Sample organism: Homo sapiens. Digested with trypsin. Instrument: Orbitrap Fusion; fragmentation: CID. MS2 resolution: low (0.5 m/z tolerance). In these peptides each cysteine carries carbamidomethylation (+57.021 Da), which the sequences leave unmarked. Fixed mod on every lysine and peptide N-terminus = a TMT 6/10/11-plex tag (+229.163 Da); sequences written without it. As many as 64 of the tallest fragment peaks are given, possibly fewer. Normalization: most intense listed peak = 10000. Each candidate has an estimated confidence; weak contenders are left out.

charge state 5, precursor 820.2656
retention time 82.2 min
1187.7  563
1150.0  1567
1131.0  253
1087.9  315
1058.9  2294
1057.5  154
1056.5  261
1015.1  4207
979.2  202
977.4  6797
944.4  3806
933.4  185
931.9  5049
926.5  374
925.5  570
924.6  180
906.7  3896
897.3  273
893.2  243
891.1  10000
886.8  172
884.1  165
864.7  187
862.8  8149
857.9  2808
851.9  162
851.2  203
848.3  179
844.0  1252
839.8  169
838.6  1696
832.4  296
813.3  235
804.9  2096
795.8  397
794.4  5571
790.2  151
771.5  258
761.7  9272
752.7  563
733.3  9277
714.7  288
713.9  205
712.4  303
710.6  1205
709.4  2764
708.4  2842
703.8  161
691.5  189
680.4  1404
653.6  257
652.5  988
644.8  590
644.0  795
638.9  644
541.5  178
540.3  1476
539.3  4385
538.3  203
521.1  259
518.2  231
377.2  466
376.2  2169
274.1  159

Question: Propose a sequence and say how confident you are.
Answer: SKPIIAEPEIHGAQPLDGVTGFLVLMSEGLYK (prob. 99%)

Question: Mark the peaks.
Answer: y1 376.2; y2 539.3; y3 652.5; y4 709.4; y6 925.5; y7 1056.5; y13^2 844.0; b3 771.5; b9^2 712.4; b19^3 804.9; y5 or b20^3 838.6; y1 13C 377.2; y2 13C 540.3; y3 13C 653.6; y6 13C 926.5; y7 13C 1057.5

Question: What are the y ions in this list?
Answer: y1, y2, y3, y4, y6, y7 and y13.

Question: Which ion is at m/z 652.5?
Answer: At m/z 652.5 the ion is y3, which denotes the last 3 residues (LYK), charge 1+.

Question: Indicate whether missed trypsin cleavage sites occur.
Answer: None were missed.

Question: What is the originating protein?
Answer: TGF-beta-activated kinase 1 and MAP3K7-binding protein 1 (TAB1, Q15750), residues 263 to 294.